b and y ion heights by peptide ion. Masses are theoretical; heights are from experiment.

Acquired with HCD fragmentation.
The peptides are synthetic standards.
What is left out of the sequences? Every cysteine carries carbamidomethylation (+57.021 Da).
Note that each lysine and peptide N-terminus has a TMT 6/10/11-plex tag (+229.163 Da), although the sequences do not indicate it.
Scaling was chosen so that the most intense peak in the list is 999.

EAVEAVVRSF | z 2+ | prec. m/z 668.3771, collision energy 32
mass=166.0863;height=91 y1
mass=253.1183;height=182 y2
mass=359.2128;height=545 b1
mass=430.2499;height=363 b2
mass=508.2878;height=91 y4
mass=529.3184;height=363 b3
mass=542.3217;height=999 b8++
mass=585.8376;height=363 b9++
mass=658.3609;height=818 b4
mass=678.3933;height=636 y6
mass=729.3980;height=908 b5
mass=807.4359;height=272 y7
mass=828.4664;height=818 b6
mass=906.5043;height=182 y8
mass=927.5349;height=272 b7
mass=977.5414;height=454 y9

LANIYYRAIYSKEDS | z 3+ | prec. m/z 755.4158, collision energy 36
mass=221.0768;height=22 y2
mass=343.2543;height=999 b1
mass=414.2914;height=355 b2
mass=479.2400;height=22 y6++
mass=528.3343;height=733 b3
mass=562.3267;height=511 b7++
mass=597.8453;height=111 b8++
mass=641.4184;height=843 b4
mass=649.3511;height=44 y9++
mass=654.3873;height=89 b9++
mass=707.3773;height=200 y4
mass=730.8828;height=67 y10++
mass=735.9189;height=22 b10++
mass=794.4093;height=333 y5
mass=804.4817;height=533 b5
mass=812.4144;height=89 y11++
mass=868.9565;height=44 y12++
mass=925.9779;height=111 y13++
mass=957.4727;height=400 y6
mass=961.4965;height=333 y14++
mass=967.5450;height=111 b6
mass=1070.5568;height=155 y7
mass=1141.5939;height=222 y8

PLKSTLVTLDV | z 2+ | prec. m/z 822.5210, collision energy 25
mass=233.1132;height=30 y2
mass=346.1973;height=10 y3
mass=447.2449;height=20 y4
mass=493.3260;height=30 b5++
mass=546.3134;height=10 y5
mass=549.8680;height=150 b6++
mass=599.4022;height=420 b7++
mass=649.9260;height=480 b8++
mass=706.4681;height=440 b9++
mass=763.9816;height=999 b10++
mass=797.5649;height=20 b3
mass=1098.7288;height=30 b6
mass=1197.7971;height=40 b7
mass=1298.8448;height=10 b8

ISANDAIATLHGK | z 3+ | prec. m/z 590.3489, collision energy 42
mass=285.6817;height=440 y3++
mass=342.2237;height=20 y4++
mass=343.2543;height=150 b1
mass=376.2757;height=200 y1
mass=392.7476;height=10 y5++
mass=428.2661;height=20 y6++
mass=430.2863;height=130 b2
mass=433.2972;height=979 y2
mass=501.3234;height=140 b3
mass=570.3561;height=539 y3
mass=615.3663;height=150 b4
mass=683.4402;height=110 y4
mass=730.3933;height=999 b5
mass=784.4879;height=80 y5
mass=801.4304;height=859 b6
mass=855.5250;height=90 y6
mass=914.5145;height=170 b7
mass=968.6090;height=10 y7
mass=985.5516;height=100 b8
mass=1086.5992;height=40 b9

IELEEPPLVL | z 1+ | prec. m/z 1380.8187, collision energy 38
mass=231.1703;height=50 y2
mass=343.2543;height=350 b1
mass=441.3072;height=90 y4
mass=472.2969;height=999 b2
mass=538.3599;height=400 y5
mass=585.3809;height=460 b3
mass=714.4235;height=829 b4
mass=843.4661;height=420 b5
mass=940.5189;height=110 b6
mass=1150.6558;height=20 b8

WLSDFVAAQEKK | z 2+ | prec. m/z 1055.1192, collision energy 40
mass=376.2757;height=529 y1
mass=416.2495;height=919 b1
mass=529.3336;height=370 b2
mass=616.3656;height=120 b3
mass=731.3926;height=999 b4
mass=733.5336;height=370 y2
mass=862.5762;height=130 y3
mass=878.4610;height=430 b5
mass=977.5294;height=230 b6
mass=990.6348;height=120 y4
mass=1048.5665;height=220 b7
mass=1061.6719;height=300 y5
mass=1119.6036;height=100 b8
mass=1132.7090;height=340 y6
mass=1378.8458;height=220 y8
mass=1693.9889;height=100 y11

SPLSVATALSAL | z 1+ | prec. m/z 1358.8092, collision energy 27
mass=317.2022;height=140 b1
mass=527.3391;height=140 b3
mass=575.3399;height=10 y6
mass=614.3711;height=170 b4
mass=646.3770;height=10 y7
mass=713.4395;height=490 b5
mass=784.4766;height=450 b6
mass=885.5243;height=450 b7
mass=956.5614;height=699 b8
mass=1042.6143;height=140 y11
mass=1069.6455;height=999 b9
mass=1156.6775;height=589 b10
mass=1227.7146;height=340 b11

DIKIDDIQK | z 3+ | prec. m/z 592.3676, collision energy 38
mass=345.1971;height=290 b1
mass=376.2757;height=250 y1
mass=408.2732;height=130 b3++
mass=458.2812;height=70 b2
mass=464.8152;height=70 b4++
mass=504.3343;height=190 y2
mass=522.3287;height=709 b5++
mass=579.8422;height=999 b6++
mass=617.4184;height=380 y3
mass=636.3842;height=80 b7++
mass=659.4108;height=90 y7++
mass=700.4135;height=90 b8++
mass=715.9528;height=180 y8++
mass=732.4453;height=260 y4
mass=847.4723;height=80 y5
mass=960.5563;height=50 y6
mass=1043.6501;height=20 b5
mass=1158.6770;height=40 b6

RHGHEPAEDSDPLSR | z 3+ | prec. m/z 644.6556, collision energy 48
mass=175.1190;height=230 y1
mass=262.1510;height=50 y2
mass=290.6795;height=30 b3++
mass=359.2090;height=130 b4++
mass=375.2350;height=20 y3
mass=386.2713;height=80 b1
mass=423.7302;height=100 b5++
mass=472.2878;height=999 y4
mass=507.7752;height=30 b7++
mass=523.3303;height=20 b2
mass=572.2964;height=40 b8++
mass=580.3517;height=60 b3
mass=629.8099;height=70 b9++
mass=674.3468;height=50 y6
mass=717.4106;height=40 b4
mass=730.8394;height=60 b11++
mass=789.3737;height=30 y7
mass=846.4532;height=40 b5
mass=918.4163;height=20 y8
mass=989.4534;height=30 y9
mass=1086.5062;height=20 y10